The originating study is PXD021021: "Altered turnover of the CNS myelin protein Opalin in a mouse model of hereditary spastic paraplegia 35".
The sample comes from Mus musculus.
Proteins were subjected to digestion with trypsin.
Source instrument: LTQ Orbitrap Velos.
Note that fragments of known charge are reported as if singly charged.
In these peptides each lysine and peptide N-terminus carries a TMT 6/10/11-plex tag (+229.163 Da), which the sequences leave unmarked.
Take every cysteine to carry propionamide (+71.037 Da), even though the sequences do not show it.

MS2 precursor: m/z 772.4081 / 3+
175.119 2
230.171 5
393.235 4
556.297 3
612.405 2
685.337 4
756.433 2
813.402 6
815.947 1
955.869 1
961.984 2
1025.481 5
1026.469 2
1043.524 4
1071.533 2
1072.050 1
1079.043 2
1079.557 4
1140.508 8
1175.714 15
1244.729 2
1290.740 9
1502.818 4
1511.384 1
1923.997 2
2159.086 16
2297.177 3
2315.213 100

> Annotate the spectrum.
2315.21,p
1175.71,y8
1290.74,y9
1140.51,b7
813.40,b4
230.17,cleaved tag
1025.48,b6
393.24,b1
1502.82,y11
685.34,b3
556.30,b2
175.12,y1
612.41,y3-NH3
815.95,y12 2+

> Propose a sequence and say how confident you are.
YYEQPDN[+0.9840]GVLNYPKR (near certain, 99%)